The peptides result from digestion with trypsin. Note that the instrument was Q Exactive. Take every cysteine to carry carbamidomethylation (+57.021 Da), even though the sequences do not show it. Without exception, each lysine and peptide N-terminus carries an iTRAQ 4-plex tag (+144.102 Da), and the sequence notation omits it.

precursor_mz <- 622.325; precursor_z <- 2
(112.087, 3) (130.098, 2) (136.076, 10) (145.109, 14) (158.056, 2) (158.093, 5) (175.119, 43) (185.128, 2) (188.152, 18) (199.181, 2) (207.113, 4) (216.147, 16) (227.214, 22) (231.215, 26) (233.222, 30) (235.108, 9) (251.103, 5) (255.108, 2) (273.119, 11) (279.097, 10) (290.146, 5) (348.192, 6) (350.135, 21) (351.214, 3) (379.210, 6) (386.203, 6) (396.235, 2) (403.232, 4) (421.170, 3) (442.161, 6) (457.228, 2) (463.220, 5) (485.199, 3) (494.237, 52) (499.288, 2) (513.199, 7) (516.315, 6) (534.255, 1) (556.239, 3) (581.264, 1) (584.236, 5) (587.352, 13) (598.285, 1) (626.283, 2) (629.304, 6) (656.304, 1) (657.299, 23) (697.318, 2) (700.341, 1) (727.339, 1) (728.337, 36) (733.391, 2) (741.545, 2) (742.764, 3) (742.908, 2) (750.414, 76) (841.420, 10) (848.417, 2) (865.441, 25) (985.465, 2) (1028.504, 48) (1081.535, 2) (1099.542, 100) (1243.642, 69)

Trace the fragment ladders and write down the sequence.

Converting the precursor at m/z 622.325 (2+) to neutral mass gives 1242.635 Da.

The y series goes from the C-terminus, and its starting value is water plus a proton (19.018):
y1 175.119: +156.101 = R
y2 290.146: +115.027 = D
y3 403.232: +113.086 = L/I
y4 516.315: +113.083 = L/I
y5 587.352: +71.037 = A
y6 750.414: +163.062 = Y
y7 865.441: +115.027 = D
y8 1028.504: +163.063 = Y
The last y ion falls 215.14 short of MH+, which corresponds to A with the terminal +144.10

The b ladder begins at 1.007 (a proton) and is read from the N-terminus:
b1 216.147: +215.140 = A with the terminal +144.10
b2 379.210: +163.063 = Y
b3 494.237: +115.027 = D
b4 657.299: +163.062 = Y
b5 728.337: +71.038 = A
b6 841.420: +113.083 = L/I
Beyond the last b ion, up to the whole peptide (MH+, less water): 384.21 = a gap of unknown composition

matched_peptide = AYDYALIDR; calculated_mass = 1242.637 Da. Note that the steps do not separate L from I.

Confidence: near certain
Identified fragments: [(112.087, "imm(R-NH3)"), (136.076, "imm(Y)"), (145.109, "intact tag"), (158.093, "y1-NH3+"), (175.119, "y1+"), (185.128, "int. AL"), (188.152, "a1+"), (207.113, "int. YA-CO"), (216.147, "b1+"), (235.108, "int. YA"), (251.103, "int. YD-CO"), (273.119, "y2-NH3+"), (279.097, "int. YD"), (290.146, "y2+"), (348.192, "int. YAL"), (350.135, "int. DYA"), (351.214, "a2+"), (379.210, "b2+"), (386.203, "y3-NH3+"), (403.232, "y3+"), (442.161, "int. YDY"), (463.220, "int. DYAL"), (494.237, "b3+"), (499.288, "y4-NH3+"), (513.199, "int. YDYA"), (516.315, "y4+"), (587.352, "y5+"), (629.304, "a4+"), (657.299, "b4+"), (700.341, "a5+"), (728.337, "b5+"), (733.391, "y6-NH3+"), (750.414, "y6+"), (841.420, "b6+"), (848.417, "y7-NH3+"), (865.441, "y7+"), (1028.504, "y8+"), (1243.642, "precursor+")]